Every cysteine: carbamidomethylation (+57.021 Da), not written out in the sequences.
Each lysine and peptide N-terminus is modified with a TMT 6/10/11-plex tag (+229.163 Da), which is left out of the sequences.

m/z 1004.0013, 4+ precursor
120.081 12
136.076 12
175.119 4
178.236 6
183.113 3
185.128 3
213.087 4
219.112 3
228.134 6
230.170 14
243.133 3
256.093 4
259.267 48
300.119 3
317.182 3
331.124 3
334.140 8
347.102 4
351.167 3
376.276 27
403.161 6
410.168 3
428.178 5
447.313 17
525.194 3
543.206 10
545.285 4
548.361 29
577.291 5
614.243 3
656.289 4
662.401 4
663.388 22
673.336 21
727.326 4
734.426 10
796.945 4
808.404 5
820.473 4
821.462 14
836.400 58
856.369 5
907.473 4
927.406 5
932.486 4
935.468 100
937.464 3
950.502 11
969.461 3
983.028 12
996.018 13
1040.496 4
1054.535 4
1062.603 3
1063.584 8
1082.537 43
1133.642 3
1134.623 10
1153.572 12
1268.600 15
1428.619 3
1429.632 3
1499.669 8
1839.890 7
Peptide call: GEEQYVFADCAINIAPDSQDLAEIAIESAN[Deamidated]TAK [0.98]
PTMs: deamidation on N30
Molecular formula: C168[13C]8H276N40[15N]2O62S
Calculated mass: 4011.9665 Da
Precursor mass error: +2.4 ppm
Matched intensity: 76%
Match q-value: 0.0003
Protein match: Phosphate acetyltransferase (pta, P39646)
Neutral mass: 4011.976 Da
Peak assignments: 120.081 immonium F, 136.076 immonium Y, 185.128 int AI, 213.087 int PD, 219.112 int FA, 228.134 int IN, 230.170 cleaved tag, 243.133 int EI, 300.119 int PDS, 331.124 int DSQ, 334.140 int FAD, 347.102 int ADC, 376.276 y1, 428.178 int PDSQ, 447.313 y2, 543.206 int PDSQD, 548.361 y3, 656.289 int PDSQDL, 663.388 y4, 673.336 b4, 734.426 y5, 808.404 a5, 821.462 y6, 836.400 b5, 907.473 a6, 932.486 y7-H2O, 935.468 b6, 950.502 y7, 1054.535 a7, 1063.584 y8, 1082.537 b7, 1134.623 y9, 1153.572 b8, 1268.600 b9, 1428.619 b10, 1429.632 b10 iso1, 1499.669 b11, 1839.890 b14

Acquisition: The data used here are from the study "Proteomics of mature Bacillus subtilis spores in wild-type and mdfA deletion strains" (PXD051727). Origin (species): Bacillus subtilis PY79. Recorded for this sample: strain: PY79; material: mature spores; extract: high pH reversed-phase peptide fraction; fraction: 2. The digestion used trypsin. The instrument in this experiment was Orbitrap Fusion.